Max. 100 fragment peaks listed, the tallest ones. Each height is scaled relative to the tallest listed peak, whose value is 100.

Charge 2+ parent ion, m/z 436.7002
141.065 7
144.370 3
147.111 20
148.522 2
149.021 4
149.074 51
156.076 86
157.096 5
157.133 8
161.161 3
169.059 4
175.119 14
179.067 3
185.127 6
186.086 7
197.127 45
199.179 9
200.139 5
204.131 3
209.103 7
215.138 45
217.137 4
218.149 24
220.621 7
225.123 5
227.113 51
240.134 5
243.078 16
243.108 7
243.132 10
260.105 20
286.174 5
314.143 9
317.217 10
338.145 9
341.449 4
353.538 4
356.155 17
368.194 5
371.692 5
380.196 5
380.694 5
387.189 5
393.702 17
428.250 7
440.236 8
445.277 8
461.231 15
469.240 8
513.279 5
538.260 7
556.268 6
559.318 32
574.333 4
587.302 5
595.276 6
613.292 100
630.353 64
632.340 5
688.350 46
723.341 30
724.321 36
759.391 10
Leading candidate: MQGSLEAH
Reliability: 99%
PTMs: none; Molecular formula: C35H57N11O13S; Mass error: +0.1 ppm; Share of listed intensity explained: 41%; Cleavages seen: 6 of 7; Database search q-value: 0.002; Protein match: FACT complex subunit SPT16 (SUPT16H, Q9Y5B9); Protein positions: 676-683; Observed mass: 871.386 Da; Order not fixed by the main ion series: M1-Q2
Annotation:
156.076: y1
227.113: y2
356.155: y3
469.240: y4
556.268: y5
613.292: y6
260.105: b2
209.103: y2-H2O
338.145: y3-H2O
538.260: y5-H2O
595.276: y6-H2O
723.341: y7-H2O
724.321: y7-NH3
243.078: b2-NH3
387.189: internal GSLE

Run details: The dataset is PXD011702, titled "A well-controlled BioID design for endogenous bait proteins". Source organism: Homo sapiens. HCT116 cells, doxorubicin 1 µM and biotin 50 µM for 24 h, RIPA lysis, streptavidin bead enrichment of biotinylated proteins, on-bead trypsin digestion, label-free LC-MS/MS on Q Exactive (HCD). Recorded for this sample: strain: HCT116; material: cells; treatment: doxorubicin and biotin; dose: doxorubicin 1 µM; biotin 50 µM; time: 24 h; medium: McCoy's 5A with dialyzed FBS; extract: streptavidin enrichment of biotinylated proteins. Proteins were proteolysed with trypsin. MS/MS acquired on Q Exactive. These are deconvoluted peaks, so an ion of higher charge, the precursor included, can appear at its 1+ m/z.